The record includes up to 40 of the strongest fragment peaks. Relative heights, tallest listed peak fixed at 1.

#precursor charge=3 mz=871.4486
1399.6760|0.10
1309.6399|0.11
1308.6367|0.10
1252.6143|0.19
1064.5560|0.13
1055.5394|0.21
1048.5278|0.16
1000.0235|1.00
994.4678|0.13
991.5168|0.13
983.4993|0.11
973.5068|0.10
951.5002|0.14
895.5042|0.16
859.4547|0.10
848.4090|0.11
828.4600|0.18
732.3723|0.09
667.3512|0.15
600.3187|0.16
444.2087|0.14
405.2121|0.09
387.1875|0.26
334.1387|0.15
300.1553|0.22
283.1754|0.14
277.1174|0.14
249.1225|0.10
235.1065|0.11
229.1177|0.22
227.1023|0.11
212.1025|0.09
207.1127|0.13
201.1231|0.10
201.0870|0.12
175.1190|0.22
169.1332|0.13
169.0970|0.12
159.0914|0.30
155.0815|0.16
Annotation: 175.1190 = y1 +R | 732.3723 = y11^2 | 951.5002 = y15^2 | 1000.0235 = y16^2 +P | 229.1177 = b2 +ID | 300.1553 = b3 +A | 991.5168 = y16-NH3^2 | 1055.5394 = y17-NH3^2 | 201.1231 = a2 | 159.0914 = immonium W
Leading candidate: IDAWQPPEIVSQTPWQEIYRR (90%)
Chemical formula: C120H178N32O34; Intensity explained: 40%; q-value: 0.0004

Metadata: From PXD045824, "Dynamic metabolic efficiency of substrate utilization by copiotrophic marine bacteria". Species in the dataset: Alteromonas macleodii and Ruegeria pomeroyi DSS-3. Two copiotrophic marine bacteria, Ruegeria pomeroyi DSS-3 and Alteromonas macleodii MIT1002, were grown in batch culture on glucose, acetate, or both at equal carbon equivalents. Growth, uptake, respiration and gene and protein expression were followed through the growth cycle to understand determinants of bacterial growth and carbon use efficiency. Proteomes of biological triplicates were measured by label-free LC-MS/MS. The sample: strain: DSS-3; material: cells; medium: glucose + acetate. Digest: trypsin. Acquisition instrument: Orbitrap Fusion.